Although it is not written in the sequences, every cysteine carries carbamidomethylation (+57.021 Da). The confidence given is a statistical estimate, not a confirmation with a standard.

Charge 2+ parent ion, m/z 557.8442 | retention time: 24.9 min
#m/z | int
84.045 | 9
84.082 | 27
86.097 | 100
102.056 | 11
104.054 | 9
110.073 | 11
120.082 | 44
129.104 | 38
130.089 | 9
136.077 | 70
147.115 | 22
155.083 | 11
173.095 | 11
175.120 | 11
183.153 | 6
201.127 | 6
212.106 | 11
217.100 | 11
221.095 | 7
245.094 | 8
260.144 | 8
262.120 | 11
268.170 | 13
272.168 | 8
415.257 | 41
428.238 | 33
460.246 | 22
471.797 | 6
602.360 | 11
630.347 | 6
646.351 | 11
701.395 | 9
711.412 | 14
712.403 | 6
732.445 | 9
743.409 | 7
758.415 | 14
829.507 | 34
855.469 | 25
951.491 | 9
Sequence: KLQVTMPGIK, 0.65
Ions assigned: y(6) 646.351 | b(6) 701.395 | b(8) +PG 855.469 | b(8)²⁺ 428.238 | imm L/I 86.097 | imm M 104.054

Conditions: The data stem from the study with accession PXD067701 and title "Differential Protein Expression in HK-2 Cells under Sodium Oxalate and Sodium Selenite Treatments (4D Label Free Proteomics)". Origin (species): Homo sapiens. Conditions of this sample: strain: HK-2; material: cells. Proteins were subjected to digestion with trypsin. Setup: Q Exactive, HCD.